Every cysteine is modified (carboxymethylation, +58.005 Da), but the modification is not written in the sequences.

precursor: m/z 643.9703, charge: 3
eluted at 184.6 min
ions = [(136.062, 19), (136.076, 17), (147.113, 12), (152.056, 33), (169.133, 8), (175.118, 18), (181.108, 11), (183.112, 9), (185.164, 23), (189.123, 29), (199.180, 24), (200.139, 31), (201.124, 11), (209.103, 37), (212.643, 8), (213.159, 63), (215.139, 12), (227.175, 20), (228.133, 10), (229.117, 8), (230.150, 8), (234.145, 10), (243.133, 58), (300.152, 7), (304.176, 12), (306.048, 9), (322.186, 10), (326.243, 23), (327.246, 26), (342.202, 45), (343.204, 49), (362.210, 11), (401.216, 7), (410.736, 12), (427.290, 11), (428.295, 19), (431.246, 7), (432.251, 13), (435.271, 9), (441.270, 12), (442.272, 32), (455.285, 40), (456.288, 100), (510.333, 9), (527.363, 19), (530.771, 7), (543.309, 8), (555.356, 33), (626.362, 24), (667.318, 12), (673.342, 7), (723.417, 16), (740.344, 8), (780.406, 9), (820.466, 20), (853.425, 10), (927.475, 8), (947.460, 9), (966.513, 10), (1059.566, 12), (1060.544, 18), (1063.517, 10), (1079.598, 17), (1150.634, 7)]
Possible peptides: {"TKPGDDEM[Oxidation]LFIYGHYK": "fairly high, 90%"}
Elemental formula: C88H128N20O27S | Theoretical neutral mass: 1928.8979 Da | Intensity explained: 5% | Bonds covered: 5 of 15 | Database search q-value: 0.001 | Species: Callithrix jacchus | Measured neutral mass: 1928.889 Da | Stretches of unproven order: T1-K2, P3-L9, Y12-Y15
Peak labels:
- 136.08: imm(Y)
- 147.11: y1
- 230.15: b2
- 667.32: y5
- 780.41: y6
- 927.48: y7

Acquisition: Species in the dataset: Callithrix jacchus and Mus musculus. The study tracks how the protein composition of the postsynaptic density changes during brain development in mice (2 to 12 weeks) and common marmosets (0 to 24 months) using label-free proteomics of purified postsynaptic density fractions. This dataset holds a single marmoset brain run, so it supports no within-dataset comparison. Sample details: health: normal; time: adult; extract: postsynaptic density fraction. The peptides come from proteins digested with trypsin. For these measurements the instrument was Q Exactive HF-X and fragmentation was done by HCD.